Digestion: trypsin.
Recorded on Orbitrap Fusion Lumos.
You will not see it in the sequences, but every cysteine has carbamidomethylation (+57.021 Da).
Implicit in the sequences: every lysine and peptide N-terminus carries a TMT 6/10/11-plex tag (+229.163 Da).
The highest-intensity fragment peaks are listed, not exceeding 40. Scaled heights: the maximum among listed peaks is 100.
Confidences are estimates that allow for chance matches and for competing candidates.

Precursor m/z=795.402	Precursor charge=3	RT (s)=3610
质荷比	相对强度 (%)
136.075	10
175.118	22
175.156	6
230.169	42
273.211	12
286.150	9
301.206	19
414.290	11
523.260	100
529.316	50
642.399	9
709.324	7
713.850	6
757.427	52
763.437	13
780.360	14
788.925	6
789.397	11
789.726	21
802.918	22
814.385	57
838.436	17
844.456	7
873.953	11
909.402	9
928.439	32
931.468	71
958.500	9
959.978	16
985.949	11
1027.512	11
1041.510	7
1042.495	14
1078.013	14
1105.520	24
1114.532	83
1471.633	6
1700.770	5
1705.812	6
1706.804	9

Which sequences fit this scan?
* ALDLDSNCKEAADGYQR [secure, 99%]

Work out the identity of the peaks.
y1 175.118; y4 523.260; y6 709.324; y7 780.360; y8 909.402; y10++ 713.850; y12++ 814.385; y14++ 928.439; y15++ 985.949; y16++ 1042.495; b1 301.206; b2 414.290; b3 529.316; b4 642.399; b5 757.427; b6 844.456; b7 958.500; b10++ 802.918; b11++ 838.436; b12++ 873.953; b13++ 931.468; b14++ 959.978; b15++ 1041.510; y2-NH3 286.150; a1 273.211; p-H2O+++ 789.397; p-NH3+++ 789.726; imm Y 136.075; tag ion 230.169

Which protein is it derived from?
Stress-induced-phosphoprotein 1 (STIP1, A0ABI8AM07), residues 454 to 470.

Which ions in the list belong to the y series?
y1, y4, y6, y7, y8, y10, y12, y14, y15 and y16.

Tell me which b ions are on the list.
b1, b2, b3, b4, b5, b6, b7, b10, b11, b12, b13, b14 and b15.

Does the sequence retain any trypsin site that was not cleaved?
The count is 1, after K9.